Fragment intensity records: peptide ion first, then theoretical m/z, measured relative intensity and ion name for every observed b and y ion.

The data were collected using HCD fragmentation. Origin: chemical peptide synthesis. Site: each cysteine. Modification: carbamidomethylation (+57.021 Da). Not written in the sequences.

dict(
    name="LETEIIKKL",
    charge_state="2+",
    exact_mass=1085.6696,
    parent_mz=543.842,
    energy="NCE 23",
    mz_values=[132.102,243.134,260.197,344.182,388.292,422.779,487.300,586.308,844.550,973.593],
    intensity_values=[50,100,18,17,17,56,46,19,82,17],
    ion=["y(1)","b(2)","y(2)","b(3)","y(3)","y(7)²⁺","y(8)²⁺","b(5)","y(7)","y(8)"]
)

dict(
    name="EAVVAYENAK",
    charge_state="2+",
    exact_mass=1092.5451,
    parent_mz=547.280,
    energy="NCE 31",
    mz_values=[147.113,201.087,218.150,300.155,332.193,397.706,399.224,461.235,470.261,624.299,695.336,794.404,893.473,964.510],
    intensity_values=[2,47,3,22,14,2,2,12,1,45,100,60,15,2],
    ion=["y(1)","b(2)","y(2)","b(3)","y(3)","y(7)²⁺","b(4)","y(4)","b(5)","y(5)","y(6)","y(7)","y(8)","y(9)"]
)

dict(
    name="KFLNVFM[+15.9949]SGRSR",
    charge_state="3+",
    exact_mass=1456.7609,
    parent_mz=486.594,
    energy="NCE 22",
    mz_values=[276.171,355.174,389.255,428.708,448.739,478.243,535.264,562.306,591.806,602.366,642.332,665.340,749.434],
    intensity_values=[5,1,2,6,1,4,18,1,53,2,1,100,1],
    ion=["b(2)","y(6)²⁺","b(3)","y(7)²⁺","b(7)²⁺","y(8)²⁺","y(9)²⁺","y(5)","y(10)²⁺","b(5)","b(11)²⁺","y(11)²⁺","b(6)"]
)

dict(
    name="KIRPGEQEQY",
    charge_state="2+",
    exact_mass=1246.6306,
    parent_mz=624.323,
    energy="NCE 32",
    mz_values=[182.081,242.186,310.140,398.287,405.235,469.756,533.786,552.362,681.404,809.463,850.358,938.505,1006.459,1066.564,1119.543],
    intensity_values=[27,4,18,63,15,56,97,4,33,47,32,100,34,23,19],
    ion=["y(1)","b(2)","y(2)","b(3)","b(7)²⁺","b(8)²⁺","b(9)²⁺","b(5)","b(6)","b(7)","y(7)","b(8)","y(8)","b(9)","y(9)"]
)

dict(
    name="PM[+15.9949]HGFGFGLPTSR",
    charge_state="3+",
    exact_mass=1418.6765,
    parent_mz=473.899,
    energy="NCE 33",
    mz_values=[175.119,230.629,262.151,322.136,363.199,395.671,424.181,439.176,460.251,573.336,586.244,630.357,643.266,790.334,834.447,847.356,960.440],
    intensity_values=[6,30,4,2,13,2,5,2,100,4,3,14,8,2,3,20,2],
    ion=["y(1)","y(4)²⁺","y(2)","b(6)²⁺","y(3)","b(7)²⁺","b(8)²⁺","b(4)","y(4)","y(5)","b(5)","y(6)","b(6)","b(7)","y(8)","b(8)","b(9)"]
)

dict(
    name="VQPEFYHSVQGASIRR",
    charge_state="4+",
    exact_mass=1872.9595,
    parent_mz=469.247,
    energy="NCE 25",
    mz_values=[175.119,228.134,330.201,370.876,394.230,425.230,443.764,474.253,487.281,517.267,549.618,555.810,637.342,710.876,775.397],
    intensity_values=[1,12,1,1,1,1,1,3,3,2,100,5,4,11,4],
    ion=["y(1)","b(2)","y(6)²⁺","y(10)³⁺","y(7)²⁺","y(11)³⁺","y(8)²⁺","y(12)³⁺","y(9)²⁺","y(13)³⁺","y(14)³⁺","y(10)²⁺","y(11)²⁺","y(12)²⁺","y(13)²⁺"]
)

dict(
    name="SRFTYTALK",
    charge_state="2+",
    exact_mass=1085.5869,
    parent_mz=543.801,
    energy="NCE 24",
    mz_values=[147.113,244.140,260.197,331.234,378.687,391.209,414.206,432.282,470.748,492.257,595.345,655.320,696.393,756.367,827.405,843.461,940.489],
    intensity_values=[66,4,32,10,3,4,12,6,6,4,2,7,3,17,95,13,100],
    ion=["y(1)","b(2)","y(2)","y(3)","b(6)²⁺","b(3)","b(7)²⁺","y(4)","b(8)²⁺","b(4)","y(5)","b(5)","y(6)","b(6)","b(7)","y(7)","b(8)"]
)